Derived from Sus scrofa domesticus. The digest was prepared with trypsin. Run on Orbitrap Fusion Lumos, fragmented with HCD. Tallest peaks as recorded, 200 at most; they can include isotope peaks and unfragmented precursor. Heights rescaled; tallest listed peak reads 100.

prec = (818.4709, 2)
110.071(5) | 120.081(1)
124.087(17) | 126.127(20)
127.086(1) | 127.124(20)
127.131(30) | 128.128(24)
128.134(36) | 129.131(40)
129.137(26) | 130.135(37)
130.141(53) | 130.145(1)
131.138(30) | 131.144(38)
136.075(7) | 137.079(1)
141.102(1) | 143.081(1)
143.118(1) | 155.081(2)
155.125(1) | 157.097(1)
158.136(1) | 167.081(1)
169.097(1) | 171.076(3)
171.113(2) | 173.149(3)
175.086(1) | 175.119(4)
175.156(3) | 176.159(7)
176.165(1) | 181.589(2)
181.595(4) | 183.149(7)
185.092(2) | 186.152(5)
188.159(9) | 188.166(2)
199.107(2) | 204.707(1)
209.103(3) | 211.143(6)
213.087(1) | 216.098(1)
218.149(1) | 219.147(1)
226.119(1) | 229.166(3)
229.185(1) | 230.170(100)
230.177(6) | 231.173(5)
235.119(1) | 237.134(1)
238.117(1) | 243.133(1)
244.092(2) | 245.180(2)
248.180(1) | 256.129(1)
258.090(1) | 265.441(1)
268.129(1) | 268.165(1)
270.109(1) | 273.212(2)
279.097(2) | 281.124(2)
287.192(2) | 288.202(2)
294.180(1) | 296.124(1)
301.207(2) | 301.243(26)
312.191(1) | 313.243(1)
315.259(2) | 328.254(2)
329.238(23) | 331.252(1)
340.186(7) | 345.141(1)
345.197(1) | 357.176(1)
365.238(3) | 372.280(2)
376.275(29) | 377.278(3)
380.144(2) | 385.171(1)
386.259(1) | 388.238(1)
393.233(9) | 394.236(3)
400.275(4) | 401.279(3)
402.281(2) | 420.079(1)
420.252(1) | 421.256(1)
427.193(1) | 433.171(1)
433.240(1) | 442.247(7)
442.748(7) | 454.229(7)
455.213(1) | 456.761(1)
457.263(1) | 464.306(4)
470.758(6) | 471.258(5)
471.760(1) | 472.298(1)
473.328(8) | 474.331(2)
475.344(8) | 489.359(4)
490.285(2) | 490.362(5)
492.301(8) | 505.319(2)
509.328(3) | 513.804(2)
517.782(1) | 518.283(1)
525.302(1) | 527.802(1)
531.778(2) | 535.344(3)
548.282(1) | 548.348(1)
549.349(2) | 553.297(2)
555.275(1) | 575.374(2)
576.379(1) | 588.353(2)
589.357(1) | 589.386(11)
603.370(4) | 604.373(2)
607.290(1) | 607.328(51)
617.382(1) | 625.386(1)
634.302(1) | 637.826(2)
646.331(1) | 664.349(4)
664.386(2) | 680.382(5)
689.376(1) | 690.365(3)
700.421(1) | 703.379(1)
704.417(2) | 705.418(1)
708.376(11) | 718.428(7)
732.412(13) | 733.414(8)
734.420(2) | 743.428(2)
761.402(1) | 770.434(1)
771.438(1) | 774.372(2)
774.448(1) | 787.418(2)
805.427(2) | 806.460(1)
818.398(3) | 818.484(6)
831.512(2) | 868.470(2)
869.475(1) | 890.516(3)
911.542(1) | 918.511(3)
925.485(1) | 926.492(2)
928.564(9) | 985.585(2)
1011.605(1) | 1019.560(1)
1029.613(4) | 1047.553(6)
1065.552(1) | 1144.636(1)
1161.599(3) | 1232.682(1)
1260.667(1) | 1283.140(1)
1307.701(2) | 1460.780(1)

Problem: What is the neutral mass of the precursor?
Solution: (m/z − 1.00728) × 2 = 1634.927 Da.

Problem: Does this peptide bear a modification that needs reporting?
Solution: Yes. Modification(s): a TMT 6/10/11-plex tag on the N-terminus and a TMT 6/10/11-plex tag on K10.

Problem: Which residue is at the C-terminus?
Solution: It is lysine (K).

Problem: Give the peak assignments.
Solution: 230.17 -> tag ion, 130.14 -> reporter, 607.33 -> b3+, 129.13 -> reporter, 131.14 -> reporter, 130.14 -> reporter, 128.13 -> reporter, 127.13 -> reporter, 131.14 -> reporter, 376.28 -> y1+, 129.14 -> reporter, 301.24 -> a1+, 128.13 -> reporter, 329.24 -> b1+, 126.13 -> reporter, 127.12 -> reporter, 708.38 -> b4+, 589.39 -> y3+, 928.56 -> y6+, 475.34 -> y2+, 492.30 -> b2+, 136.08 -> imm. Y, 454.23 -> internal-PLEN, 718.43 -> y4+, 340.19 -> internal-PLE, 1047.55 -> b7+, 680.38 -> a4+, 231.17 -> tag ion isotope, 1029.61 -> y7+, 464.31 -> a2+, 890.52 -> a6+, 918.51 -> b6+, 377.28 -> y1+ isotope, 690.37 -> b4-H2O+, 1161.60 -> b8+, 805.43 -> b5+, 1307.70 -> y9+, 553.30 -> internal-PLENV, 380.14 -> internal-YDT, 831.51 -> y5+, 787.42 -> b5-H2O+, 911.54 -> y6-NH3+, 130.15 -> reporter, 1019.56 -> a7+, 700.42 -> y4-H2O+, 1011.61 -> y7-H2O+, 312.19 -> internal-TPL, 357.18 -> internal-LEN, 137.08 -> imm. Y isotope, 1260.67 -> b9+, 1144.64 -> y8+, 294.18 -> internal-TPL-H2O

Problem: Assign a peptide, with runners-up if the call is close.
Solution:
  (+229.16)-VYDTPLENVK(+229.16) - very high, 99%

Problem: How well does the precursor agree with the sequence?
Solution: The calculated value is m/z 818.4715, and the resulting error is -0.8 ppm.

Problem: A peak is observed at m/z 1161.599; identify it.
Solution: The m/z 1161.599 peak is b8+, meaning the first 8 residues (VYDTPLEN), charge 1+.

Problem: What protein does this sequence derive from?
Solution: Dysferlin (A0A8D0WS70), residues 1559 to 1568 (other genes whose proteins hold it: 68).

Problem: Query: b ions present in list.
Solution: b1, b2, b3, b4, b5, b6, b7, b8 and b9.